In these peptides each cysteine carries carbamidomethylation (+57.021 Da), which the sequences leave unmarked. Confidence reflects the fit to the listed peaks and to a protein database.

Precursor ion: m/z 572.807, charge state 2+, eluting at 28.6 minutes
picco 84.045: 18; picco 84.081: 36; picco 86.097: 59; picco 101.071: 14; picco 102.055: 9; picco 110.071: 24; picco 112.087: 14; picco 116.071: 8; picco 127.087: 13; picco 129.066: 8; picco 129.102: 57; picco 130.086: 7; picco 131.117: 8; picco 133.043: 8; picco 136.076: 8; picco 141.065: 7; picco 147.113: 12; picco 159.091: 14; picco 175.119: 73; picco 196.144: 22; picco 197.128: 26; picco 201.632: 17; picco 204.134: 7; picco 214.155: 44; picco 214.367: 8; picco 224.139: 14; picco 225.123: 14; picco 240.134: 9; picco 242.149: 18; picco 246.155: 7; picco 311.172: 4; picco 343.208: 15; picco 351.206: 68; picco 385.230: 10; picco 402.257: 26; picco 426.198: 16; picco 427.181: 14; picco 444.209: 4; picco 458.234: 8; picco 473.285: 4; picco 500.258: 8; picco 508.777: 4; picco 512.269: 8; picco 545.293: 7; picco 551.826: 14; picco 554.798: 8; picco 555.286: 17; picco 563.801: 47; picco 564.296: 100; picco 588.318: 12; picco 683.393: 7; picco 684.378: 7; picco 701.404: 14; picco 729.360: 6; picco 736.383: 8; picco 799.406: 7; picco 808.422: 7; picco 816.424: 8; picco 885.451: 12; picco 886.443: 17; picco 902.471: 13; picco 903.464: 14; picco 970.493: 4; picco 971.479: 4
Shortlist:
1. QLSDIADARR	near certain, 98%
Modifications: none | Monoisotopic mass: 1143.5996 Da | Intensity explained: 61% | Bond coverage: 7 of 9 | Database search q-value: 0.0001 | Protein match: Ribosomal protein L19 (DPMN_022613, A0A9D4NQE4) | Location: 154-163 | Observed mass: 1143.599 Da
Interpreted peaks: Imm-Q-NH3 at 84.045, Imm-L/I at 86.097, a1 at 101.071, Imm-R-NH3 at 112.087, y1 at 175.119, a2 at 214.155, b2-H2O at 224.139, b2-NH3 at 225.123, b2 at 242.149, b3-H2O at 311.172, y6^2 at 351.206, y3-NH3 at 385.230, y3 at 402.257, b4-H2O at 426.198, b4-NH3 at 427.181, b4 at 444.209, y4-NH3 at 500.258, y9^2 at 508.777, precursor-H2O^2 at 563.801, precursor-NH3^2 at 564.296, y5 at 588.318, y6-H2O at 683.393, y6-NH3 at 684.378, y6 at 701.404, y7-NH3 at 799.406, y7 at 816.424, y8-H2O at 885.451, y8-NH3 at 886.443, y8 at 903.464, b9 at 970.493

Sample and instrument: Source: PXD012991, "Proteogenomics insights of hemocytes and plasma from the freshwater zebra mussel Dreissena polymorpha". The sample was prepared from Dreissena polymorpha. enzyme=trypsin. The peptides were measured on Q Exactive.